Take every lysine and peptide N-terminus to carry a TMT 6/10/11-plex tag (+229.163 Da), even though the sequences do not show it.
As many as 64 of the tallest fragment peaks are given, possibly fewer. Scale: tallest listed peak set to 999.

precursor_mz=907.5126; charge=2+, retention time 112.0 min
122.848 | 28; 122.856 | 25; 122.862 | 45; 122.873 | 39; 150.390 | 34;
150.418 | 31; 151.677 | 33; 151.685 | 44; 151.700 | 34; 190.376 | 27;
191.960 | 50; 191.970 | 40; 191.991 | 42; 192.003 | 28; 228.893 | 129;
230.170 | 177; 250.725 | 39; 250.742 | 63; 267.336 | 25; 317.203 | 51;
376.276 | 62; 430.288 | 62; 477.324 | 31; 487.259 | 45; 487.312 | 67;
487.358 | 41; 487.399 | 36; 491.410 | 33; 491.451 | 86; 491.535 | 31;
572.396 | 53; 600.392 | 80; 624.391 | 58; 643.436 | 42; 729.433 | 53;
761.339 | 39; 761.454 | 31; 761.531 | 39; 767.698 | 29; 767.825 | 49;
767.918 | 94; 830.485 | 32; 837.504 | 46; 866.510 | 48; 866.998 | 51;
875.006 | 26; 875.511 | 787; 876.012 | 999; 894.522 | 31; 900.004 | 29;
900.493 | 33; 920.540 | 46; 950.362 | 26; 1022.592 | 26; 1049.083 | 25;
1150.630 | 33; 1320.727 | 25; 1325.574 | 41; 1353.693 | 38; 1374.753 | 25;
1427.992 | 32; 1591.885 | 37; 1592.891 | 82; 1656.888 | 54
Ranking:
1. SLGIETM[+15.9949]GGVFTK - 90%
Mods: oxidation on M7
Calculated mass: 1813.0061 Da
Mass error: +2.5 ppm
Backbone bonds with an ion: 10 of 12
Neutral mass: 1813.011 Da
Cleavage: one end was not made by the enzyme
Ion assignments: whole tag at 230.170, b1 at 317.203, y1 at 376.276, b2 at 430.288, y2 at 477.324, b3 at 487.312, a4 at 572.396, b4 at 600.392, y3 at 624.391, b5 at 729.433, b6 at 830.485, y6 at 837.504, prec-CH4SO^2 at 875.511, prec-CH4SO^2 isotope at 876.012, y7-CH4SO at 920.540, y9-CH4SO at 1150.630, b12-CH4SO at 1374.753

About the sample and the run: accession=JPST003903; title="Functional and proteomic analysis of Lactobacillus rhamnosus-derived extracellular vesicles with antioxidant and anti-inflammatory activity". Sample source (organism): Lacticaseibacillus rhamnosus. The study compares the proteomes of naturally secreted extracellular vesicles (EVs) and artificially generated cell-derived vesicles (CDVs) from a water kefir isolate of Lactobacillus rhamnosus. The vesicle types were also compared in antioxidant and anti-inflammatory cell assays. Six samples were TMT 6-plex labelled and pooled into one LC-MS/MS run. Sample conditions: strain: BS-Pro-8 (KCTC 15876BP); material: bacterial vesicles (extracellular vesicles and cell-derived vesicles, pooled); method: TMT 6-plex, nano-LC C18, Orbitrap Exploris 480; tmt channels: extracellular vesicles and cell-derived vesicles. Peptides were generated by digestion with trypsin. Precursor fragmentation: HCD.